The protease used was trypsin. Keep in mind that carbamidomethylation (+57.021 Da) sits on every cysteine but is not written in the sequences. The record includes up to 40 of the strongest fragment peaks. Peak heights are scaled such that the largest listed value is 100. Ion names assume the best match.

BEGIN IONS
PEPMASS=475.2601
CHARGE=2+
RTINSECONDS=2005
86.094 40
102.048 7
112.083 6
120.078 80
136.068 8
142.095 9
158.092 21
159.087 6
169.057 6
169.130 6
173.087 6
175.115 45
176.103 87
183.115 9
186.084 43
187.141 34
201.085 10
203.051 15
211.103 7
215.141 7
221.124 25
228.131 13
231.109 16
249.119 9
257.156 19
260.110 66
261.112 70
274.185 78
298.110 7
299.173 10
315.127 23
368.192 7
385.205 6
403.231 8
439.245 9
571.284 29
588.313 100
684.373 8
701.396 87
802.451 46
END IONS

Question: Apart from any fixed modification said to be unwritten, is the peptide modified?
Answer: Nope.

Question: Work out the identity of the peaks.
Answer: [(175.115, "y1 +R"), (274.185, "y2 +V"), (403.231, "y3 +E"), (588.313, "y5 +NA"), (701.396, "y6 +I"), (802.451, "y7 +T"), (249.119, "b2 +FT"), (158.092, "y1-NH3"), (257.156, "y2-NH3"), (385.205, "y3-H2O"), (571.284, "y5-NH3"), (684.373, "y6-NH3"), (231.109, "b2-H2O"), (120.078, "a1"), (221.124, "a2"), (186.084, "int NA"), (187.141, "int TI-CO"), (201.085, "int AE"), (215.141, "int TI"), (228.131, "int IN"), (299.173, "int INA"), (315.127, "int NAE"), (86.094, "L/I immonium")]

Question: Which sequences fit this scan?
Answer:
1) FTINAEVR (confidence 99%)

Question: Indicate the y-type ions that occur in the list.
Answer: y1, y2, y3, y5, y6 and y7.

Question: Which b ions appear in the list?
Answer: b2.

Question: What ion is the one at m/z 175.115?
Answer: m/z 175.115 is assigned as y1, that is, the last residue (R), charge 1+.

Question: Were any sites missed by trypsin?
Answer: There are none.